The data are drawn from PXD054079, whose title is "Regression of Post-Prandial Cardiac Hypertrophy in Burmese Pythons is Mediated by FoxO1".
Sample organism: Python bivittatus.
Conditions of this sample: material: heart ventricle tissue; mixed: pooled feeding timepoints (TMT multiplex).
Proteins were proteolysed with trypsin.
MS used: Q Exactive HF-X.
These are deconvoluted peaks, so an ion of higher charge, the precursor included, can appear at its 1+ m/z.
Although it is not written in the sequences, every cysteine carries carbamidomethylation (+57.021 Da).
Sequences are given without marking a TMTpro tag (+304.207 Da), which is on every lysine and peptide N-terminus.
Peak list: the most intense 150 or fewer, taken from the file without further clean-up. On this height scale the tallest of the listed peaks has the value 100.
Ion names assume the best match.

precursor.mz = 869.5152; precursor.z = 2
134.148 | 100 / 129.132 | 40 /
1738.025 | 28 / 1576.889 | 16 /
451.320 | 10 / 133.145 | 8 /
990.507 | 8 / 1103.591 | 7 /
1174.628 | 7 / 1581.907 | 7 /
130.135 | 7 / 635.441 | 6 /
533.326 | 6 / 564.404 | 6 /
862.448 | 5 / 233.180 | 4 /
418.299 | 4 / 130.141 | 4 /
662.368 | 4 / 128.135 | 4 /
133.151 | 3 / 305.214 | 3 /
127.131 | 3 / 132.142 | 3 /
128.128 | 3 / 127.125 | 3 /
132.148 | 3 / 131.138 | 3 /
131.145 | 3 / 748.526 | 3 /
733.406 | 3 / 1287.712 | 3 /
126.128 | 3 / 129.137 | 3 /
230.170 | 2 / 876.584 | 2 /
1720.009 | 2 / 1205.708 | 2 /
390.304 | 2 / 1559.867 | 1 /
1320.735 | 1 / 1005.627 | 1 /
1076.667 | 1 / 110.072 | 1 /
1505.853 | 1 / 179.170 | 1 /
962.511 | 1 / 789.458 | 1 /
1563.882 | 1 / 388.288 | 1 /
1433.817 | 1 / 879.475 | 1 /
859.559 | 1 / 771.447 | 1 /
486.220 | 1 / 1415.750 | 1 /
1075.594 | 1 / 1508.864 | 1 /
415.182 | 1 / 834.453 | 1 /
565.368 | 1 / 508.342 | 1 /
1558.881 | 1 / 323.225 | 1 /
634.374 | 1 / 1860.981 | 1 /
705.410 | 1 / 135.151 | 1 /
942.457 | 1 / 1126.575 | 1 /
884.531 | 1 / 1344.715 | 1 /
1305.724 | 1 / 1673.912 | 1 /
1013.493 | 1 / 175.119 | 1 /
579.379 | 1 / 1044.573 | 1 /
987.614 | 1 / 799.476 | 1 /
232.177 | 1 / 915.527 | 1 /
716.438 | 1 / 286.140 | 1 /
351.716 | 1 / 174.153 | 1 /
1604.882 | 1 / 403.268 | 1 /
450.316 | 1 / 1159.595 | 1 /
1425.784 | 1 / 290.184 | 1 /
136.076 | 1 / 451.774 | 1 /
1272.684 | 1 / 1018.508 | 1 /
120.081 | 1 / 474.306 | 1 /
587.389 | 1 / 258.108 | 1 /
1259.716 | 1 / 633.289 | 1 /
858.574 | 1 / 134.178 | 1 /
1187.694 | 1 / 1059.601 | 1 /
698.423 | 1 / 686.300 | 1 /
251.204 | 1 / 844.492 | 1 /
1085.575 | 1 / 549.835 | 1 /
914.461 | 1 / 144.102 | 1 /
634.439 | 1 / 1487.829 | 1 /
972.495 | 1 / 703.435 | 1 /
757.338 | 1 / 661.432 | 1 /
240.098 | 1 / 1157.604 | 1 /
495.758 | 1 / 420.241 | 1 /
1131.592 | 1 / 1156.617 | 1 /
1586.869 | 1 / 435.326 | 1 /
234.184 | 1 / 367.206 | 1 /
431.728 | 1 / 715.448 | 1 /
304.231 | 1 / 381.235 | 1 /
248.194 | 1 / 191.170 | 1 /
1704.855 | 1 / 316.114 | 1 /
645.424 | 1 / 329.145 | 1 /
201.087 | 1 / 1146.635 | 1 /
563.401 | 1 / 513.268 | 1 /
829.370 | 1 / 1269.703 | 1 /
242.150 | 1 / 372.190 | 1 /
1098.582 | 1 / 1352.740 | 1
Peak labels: y1 +K 451.320, y2 +L 564.404, y3 +A 635.441, y4 +I 748.526, y5 +Q 876.584, y6 +E 1005.627, y7 +A 1076.667, y8 +E 1205.708, y9 +D 1320.735, b1 +L 418.299, b2 +D 533.326, b3 +E 662.368, b4 +A 733.406, b5 +E 862.448, b6 +Q 990.507, b7 +I 1103.591, b8 +A 1174.628, b9 +L 1287.712, y5-17 859.559, y6-18 987.614, y8-18 1187.694, b6-18 972.495, b7-18 1085.575, b8-18 1156.617, b8-17 1157.604, b9-18 1269.703, a1 390.304, a3 634.374, a4 705.410, a5 834.453, a6 962.511, a7 1075.594, a8 1146.635, a9 1259.716, parent 1738.025, internal-EA 201.087, internal-EQ-18 240.098, internal-QI 242.150, internal-EQ 258.108, internal-DEA 316.114, internal-AEQ 329.145, intact tag 305.214, reporter ion 126.128, reporter ion 127.125, reporter ion 127.131, reporter ion 128.128, reporter ion 128.135, reporter ion 129.132, reporter ion 129.137, reporter ion 130.135, reporter ion 130.141, reporter ion 131.138, reporter ion 131.145, reporter ion 132.142, reporter ion 132.148, reporter ion 133.145, reporter ion 133.151, reporter ion 134.148, reporter ion 135.151
Suggested sequence: LDEAEQIALK, probability 50%; LDEAEQLALK, probability 50%
Neutral mass: 1737.016 Da